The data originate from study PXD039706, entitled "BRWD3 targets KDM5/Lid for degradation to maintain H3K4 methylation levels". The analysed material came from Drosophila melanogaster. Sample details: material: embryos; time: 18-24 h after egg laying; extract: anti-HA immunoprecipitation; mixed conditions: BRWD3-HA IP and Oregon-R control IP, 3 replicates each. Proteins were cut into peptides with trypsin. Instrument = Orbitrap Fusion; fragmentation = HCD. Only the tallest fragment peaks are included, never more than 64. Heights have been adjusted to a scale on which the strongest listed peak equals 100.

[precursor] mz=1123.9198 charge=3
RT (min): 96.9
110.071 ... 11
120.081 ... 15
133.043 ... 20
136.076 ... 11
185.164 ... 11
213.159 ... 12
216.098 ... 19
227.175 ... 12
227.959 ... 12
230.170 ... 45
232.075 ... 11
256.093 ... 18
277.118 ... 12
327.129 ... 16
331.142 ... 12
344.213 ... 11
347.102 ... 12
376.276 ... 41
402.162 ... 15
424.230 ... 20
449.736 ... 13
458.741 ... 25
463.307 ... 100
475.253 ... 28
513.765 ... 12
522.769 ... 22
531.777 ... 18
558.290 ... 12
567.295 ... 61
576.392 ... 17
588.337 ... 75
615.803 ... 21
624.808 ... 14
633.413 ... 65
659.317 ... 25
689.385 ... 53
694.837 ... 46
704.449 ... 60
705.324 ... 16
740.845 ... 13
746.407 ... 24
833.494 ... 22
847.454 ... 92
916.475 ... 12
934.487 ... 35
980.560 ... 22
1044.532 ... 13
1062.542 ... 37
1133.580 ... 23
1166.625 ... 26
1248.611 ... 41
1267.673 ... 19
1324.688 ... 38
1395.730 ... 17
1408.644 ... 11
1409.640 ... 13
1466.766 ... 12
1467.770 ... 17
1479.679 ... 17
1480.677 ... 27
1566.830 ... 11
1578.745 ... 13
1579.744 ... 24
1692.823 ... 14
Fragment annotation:
463.307 → y2
847.454 → b6
588.337 → b3
633.413 → y4
704.449 → y5
689.385 → b4
230.170 → intact tag
376.276 → y1
1248.611 → b10
1324.688 → y11
1062.542 → b8
934.487 → b7
475.253 → b2
1480.677 → b12 isotope
1166.625 → y9
746.407 → b5
1579.744 → b13 isotope
1133.580 → b9
980.560 → y7
833.494 → y6
133.043 → imm(C(cam))
216.098 → internal-SQ
1267.673 → y10
576.392 → y3
1395.730 → y12
1479.679 → b12
1467.770 → y13 isotope
120.081 → imm(F)
402.162 → internal-SQAD
1578.745 → b13
1044.532 → b8-H2O
1409.640 → b11 isotope
1466.766 → y13
347.102 → internal-ADC[+57.0215]
277.118 → internal-EF
916.475 → b7-H2O
331.142 → internal-C[+57.0215]AV
227.175 → internal-LI
213.159 → internal-VL
1408.644 → b11
232.075 → internal-C[+57.0215]A
185.164 → internal-VL-CO
344.213 → b1
Best match: [+229.1629]-NMITGTSQADC[+57.0215]AVLIVAAGTGEFEAGISK[+229.1629], 99%
Chemical formula: C139[13C]8H243N35[15N]2O48S2
Calculated mass: 3368.7362 Da
Error: +0.4 ppm
Backbone bonds with an ion: 25 of 28
Order not shown by the fragments: L14-V16, G21-E22